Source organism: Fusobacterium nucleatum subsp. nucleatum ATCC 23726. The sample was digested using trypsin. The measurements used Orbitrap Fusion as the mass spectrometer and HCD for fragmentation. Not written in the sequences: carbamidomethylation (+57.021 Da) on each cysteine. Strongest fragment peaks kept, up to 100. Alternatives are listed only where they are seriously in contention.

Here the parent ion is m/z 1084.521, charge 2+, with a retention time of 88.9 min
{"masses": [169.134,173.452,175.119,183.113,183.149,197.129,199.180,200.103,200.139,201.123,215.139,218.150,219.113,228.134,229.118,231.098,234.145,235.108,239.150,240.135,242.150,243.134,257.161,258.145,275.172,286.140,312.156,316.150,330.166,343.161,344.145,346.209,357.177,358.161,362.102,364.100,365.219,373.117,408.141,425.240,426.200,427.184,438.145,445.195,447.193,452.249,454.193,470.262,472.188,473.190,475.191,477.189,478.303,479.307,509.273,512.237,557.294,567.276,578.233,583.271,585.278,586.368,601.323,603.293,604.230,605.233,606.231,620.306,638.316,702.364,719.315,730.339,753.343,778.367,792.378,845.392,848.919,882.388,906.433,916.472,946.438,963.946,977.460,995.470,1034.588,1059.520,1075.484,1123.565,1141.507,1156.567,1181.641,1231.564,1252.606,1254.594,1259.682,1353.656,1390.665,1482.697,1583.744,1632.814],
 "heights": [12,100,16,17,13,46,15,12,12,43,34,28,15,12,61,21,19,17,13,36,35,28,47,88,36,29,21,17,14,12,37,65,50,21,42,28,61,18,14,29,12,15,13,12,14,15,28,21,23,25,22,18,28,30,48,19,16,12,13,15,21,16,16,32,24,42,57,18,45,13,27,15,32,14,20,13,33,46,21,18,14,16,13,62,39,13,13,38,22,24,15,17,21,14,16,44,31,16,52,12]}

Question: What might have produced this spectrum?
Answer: GALDN[+0.9840]LTETEKLEDEYAQK
Chance of being right: 0.98

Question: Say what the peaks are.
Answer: 275.172 [y2], 346.209 [y3], 509.273 [y4], 638.316 [y5], 753.343 [y6], 882.388 [y7], 995.470 [y8], 1123.565 [y9], 1252.606 [y10], 1353.656 [y11], 1482.697 [y12], 1583.744 [y13], 792.378 [y13^2+], 848.919 [y14^2+], 906.433 [y15^2+], 963.946 [y16^2+], 242.150 [b3], 357.177 [b4], 257.161 [y2-18], 258.145 [y2-17], 620.306 [y5-18], 977.460 [y8-18], 454.193 [b5-18], 567.276 [b6-18], 312.156 [N[+0.9840]LT-18 internal], 330.166 [N[+0.9840]LT internal], 344.145 [LDN[+0.9840] internal], 358.161 [LED internal], 408.141 [DEY internal], 445.195 [DN[+0.9840]LT internal]

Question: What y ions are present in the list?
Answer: y2, y3, y4, y5, y6, y7, y8, y9, y10, y11, y12, y13, y14, y15 and y16.